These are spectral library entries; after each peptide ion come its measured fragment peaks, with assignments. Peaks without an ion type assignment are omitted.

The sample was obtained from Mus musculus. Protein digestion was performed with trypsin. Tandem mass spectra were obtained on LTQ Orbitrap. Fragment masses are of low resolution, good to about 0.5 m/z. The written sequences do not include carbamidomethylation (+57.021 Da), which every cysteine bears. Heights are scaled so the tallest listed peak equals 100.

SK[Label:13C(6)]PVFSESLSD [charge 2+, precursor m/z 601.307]
221.17, 19 <y2>
222.28, 23 <b2>
418.24, 9 <b4>
421.28, 5 <y4>
534.75, 31 <b10++>
547.34, 7 <b5-H2O>
548.25, 15 <b5-NH3>
550.26, 9 <y5>
565.39, 50 <b5>
592.40, 75 <precursor-H2O++>
637.16, 34 <y6>
652.35, 14 <b6>
781.17, 24 <b7>
784.20, 34 <y7>
785.28, 7 <y7 iso1>
868.42, 11 <b8>
962.26, 13 <y9-H2O>
980.32, 97 <y9>
981.31, 100 <b9>
982.45, 18 <b9 iso1>
1068.39, 8 <b10>
Match confidence: almost certain

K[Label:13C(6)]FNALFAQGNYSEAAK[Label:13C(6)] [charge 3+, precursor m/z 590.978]
278.36, 10 <y3-NH3>
378.33, 10 <b3-H2O>
423.31, 13 <y8++>
463.71, 20 <b8++>
467.32, 9 <b4>
487.45, 37 <y9++>
492.30, 14 <b9++>
511.36, 33 <y5>
522.74, 30 <y10++>
580.36, 49 <b5>
630.95, 28 <b11++>
653.02, 17 <y12++>
674.33, 42 <y6>
727.39, 77 <b6>
774.68, 12 <b14++>
788.67, 16 <y7>
798.65, 25 <b7>
799.59, 10 <b7 iso1>
810.02, 60 <b15++>
845.49, 100 <y8>
926.54, 18 <b8>
973.53, 22 <y9>
Match confidence: almost certain

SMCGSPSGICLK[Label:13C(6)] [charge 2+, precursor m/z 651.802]
379.15, 5 <b3>
426.25, 21 <y3>
505.30, 10 <b5-H2O>
506.39, 5 <b5-H2O iso1>
523.22, 13 <b5>
533.79, 17 <y10-H2O++>
542.81, 100 <y10++>
596.33, 6 <y5>
608.47, 15 <y11++>
643.00, 68 <precursor-H2O++>
780.57, 71 <y7>
859.31, 9 <b9-H2O>
877.40, 9 <b9>
924.55, 36 <y9>
1084.62, 22 <y10>
Match confidence: almost certain